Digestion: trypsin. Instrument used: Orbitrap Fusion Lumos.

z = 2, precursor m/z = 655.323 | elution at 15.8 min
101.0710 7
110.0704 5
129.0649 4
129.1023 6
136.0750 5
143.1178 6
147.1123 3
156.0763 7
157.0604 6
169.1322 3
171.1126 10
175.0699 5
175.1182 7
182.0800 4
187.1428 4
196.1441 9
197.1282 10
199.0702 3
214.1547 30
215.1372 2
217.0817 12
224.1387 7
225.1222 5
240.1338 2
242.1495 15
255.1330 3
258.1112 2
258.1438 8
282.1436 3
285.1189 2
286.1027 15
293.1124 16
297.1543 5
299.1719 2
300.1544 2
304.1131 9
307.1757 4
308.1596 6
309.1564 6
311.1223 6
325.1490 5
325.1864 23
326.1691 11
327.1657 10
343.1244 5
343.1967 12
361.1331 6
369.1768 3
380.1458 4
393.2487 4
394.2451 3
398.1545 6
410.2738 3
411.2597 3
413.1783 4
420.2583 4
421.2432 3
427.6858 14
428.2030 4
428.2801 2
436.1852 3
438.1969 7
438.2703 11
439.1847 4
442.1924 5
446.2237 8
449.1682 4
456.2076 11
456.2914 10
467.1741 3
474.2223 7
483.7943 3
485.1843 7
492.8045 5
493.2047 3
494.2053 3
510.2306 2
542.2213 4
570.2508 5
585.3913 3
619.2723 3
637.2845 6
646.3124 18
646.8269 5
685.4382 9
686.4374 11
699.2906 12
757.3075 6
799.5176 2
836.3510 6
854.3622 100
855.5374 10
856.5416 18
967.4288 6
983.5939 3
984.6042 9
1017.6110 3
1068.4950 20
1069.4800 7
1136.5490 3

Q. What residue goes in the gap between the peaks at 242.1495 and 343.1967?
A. Subtraction gives 101.0472, which matches the residue mass of threonine (T) (101.0477).

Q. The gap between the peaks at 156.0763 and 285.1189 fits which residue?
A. Gap: 129.0426 | Match: glutamate (E) | Residue mass: 129.0426

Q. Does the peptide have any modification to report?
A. Negative.

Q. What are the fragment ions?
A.
- 854.3622: y7
- 214.1547: a2
- 325.1864: b3-H2O
- 1068.4950: y9
- 646.3124: parent-H2O^2
- 242.1495: b2
- 427.6858: y7^2
- 343.1967: b3
- 699.2906: internal PSQEQE
- 438.2703: b4-H2O
- 326.1691: b3-NH3
- 197.1282: internal IT-H2O
- 224.1387: b2-H2O
- 156.0763: y1
- 101.0710: a1
- 836.3510: y7-H2O
- 757.3075: y6
- 570.2508: internal PSQEQ
- 442.1924: internal PSQE
- 225.1222: b2-NH3
- 110.0704: immonium H
- 542.2213: y4
- 187.1428: internal IT-CO
- 413.1783: y3
- 1136.5490: b10-H2O
- 285.1189: y2
- 215.1372: internal IT

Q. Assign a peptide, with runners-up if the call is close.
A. QITIPSQEQEH (prob. 0.99)